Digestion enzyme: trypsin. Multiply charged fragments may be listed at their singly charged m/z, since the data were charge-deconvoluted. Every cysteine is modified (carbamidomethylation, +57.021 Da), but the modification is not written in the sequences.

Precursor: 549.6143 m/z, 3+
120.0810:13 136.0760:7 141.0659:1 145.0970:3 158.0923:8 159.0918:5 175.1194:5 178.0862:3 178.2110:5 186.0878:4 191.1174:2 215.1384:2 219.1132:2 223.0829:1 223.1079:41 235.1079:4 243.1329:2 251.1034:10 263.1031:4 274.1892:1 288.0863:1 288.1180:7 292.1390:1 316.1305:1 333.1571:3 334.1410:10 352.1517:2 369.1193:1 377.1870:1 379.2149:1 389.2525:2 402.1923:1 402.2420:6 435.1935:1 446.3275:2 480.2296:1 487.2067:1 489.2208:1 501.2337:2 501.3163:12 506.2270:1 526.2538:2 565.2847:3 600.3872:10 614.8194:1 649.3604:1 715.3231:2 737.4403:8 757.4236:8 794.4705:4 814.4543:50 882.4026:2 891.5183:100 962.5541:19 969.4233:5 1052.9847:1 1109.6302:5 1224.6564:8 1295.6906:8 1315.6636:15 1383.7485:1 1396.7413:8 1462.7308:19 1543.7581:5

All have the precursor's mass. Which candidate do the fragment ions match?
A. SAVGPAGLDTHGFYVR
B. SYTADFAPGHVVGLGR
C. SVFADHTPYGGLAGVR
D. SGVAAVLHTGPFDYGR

Final answer: B, SYTADFAPGHVVGLGR. The number of matched b and y ions is 2 for A, 14 for B, 3 for C and 1 for D.

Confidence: 0.99
Matched peaks: immonium F = 120.08 | immonium Y = 136.08 | y1-NH3 = 158.09 | y1 = 175.12 | internal-FA-CO = 191.12 | internal-FA = 219.11 | a2 = 223.11 | internal-DF-CO = 235.11 | b2 = 251.10 | internal-DF = 263.10 | internal-TAD = 288.12 | internal-PGH = 292.14 | b3-H2O = 334.14 | b3 = 352.15 | y4 = 402.24 | y5 = 501.32 | y6 = 600.39 | y7 = 737.44 | y8 = 794.47 | y9 = 891.52 | y10 = 962.55 | y11 = 1109.63 | y12 = 1224.66 | y13 = 1295.69 | y14 = 1396.74